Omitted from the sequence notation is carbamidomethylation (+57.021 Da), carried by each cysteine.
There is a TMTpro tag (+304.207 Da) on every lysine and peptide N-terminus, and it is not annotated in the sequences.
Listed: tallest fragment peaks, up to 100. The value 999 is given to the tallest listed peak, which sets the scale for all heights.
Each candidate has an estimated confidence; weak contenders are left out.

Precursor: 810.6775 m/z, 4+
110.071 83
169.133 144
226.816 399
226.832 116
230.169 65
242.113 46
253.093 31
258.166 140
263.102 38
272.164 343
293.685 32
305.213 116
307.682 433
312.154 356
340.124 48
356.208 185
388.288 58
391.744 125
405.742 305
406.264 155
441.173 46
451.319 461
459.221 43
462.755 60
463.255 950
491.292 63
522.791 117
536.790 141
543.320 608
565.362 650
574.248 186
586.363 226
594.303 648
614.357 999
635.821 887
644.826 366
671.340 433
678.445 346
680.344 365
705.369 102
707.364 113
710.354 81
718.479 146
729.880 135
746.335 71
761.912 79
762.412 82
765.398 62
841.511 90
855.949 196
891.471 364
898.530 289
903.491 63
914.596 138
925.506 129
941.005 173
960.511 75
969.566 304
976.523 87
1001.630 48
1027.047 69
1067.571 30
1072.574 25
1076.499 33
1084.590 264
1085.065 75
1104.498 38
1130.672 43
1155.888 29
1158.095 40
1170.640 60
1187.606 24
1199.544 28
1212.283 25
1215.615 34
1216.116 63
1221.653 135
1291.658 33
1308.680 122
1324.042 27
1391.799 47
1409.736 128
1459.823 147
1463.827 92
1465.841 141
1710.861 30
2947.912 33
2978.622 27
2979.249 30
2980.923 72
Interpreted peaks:
mz,ion
451.319,y1
565.362,y2
678.445,y3
841.511,y4
898.530,y5
969.566,y6
1084.590,y7
1221.653,y8
1308.680,y9
1409.736,y10
705.369,y10^2
761.912,y11^2
855.949,y13^2
891.471,y14^2
941.005,y15^2
976.523,y16^2
1027.047,y17^2
1158.095,y19^2
1215.615,y20^2
406.264,b1
543.320,b2
272.164,b2^2
614.357,b3
307.682,b3^2
356.208,b4^2
405.742,b5^2
925.506,b6
463.255,b6^2
1072.574,b7
536.790,b7^2
1187.606,b8
594.303,b8^2
644.826,b9^2
680.344,b10^2
729.880,b11^2
765.398,b12^2
1067.571,y7-NH3
1291.658,y9-NH3
635.821,b9-H2O^2
671.340,b10-H2O^2
586.363,a3
253.093,internal-HD
263.102,internal-DF
312.154,internal-PVD
340.124,internal-SHD
441.173,internal-TSHD
459.221,internal-PVDF
574.248,internal-PVDFD
110.071,H immonium
305.213,whole tag
762.412,y11^2 isotope
1216.116,y20^2 isotope
Leading candidate: THAPVDFDTAVASTITSHDAGYINK
ID confidence: confident, 99%
Mods: only the fixed ones
Backbone bonds with an ion: 23 of 24
Residues whose order the peaks leave open: S13-T14

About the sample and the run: The digest was prepared with trypsin. MS used: Orbitrap Fusion Lumos.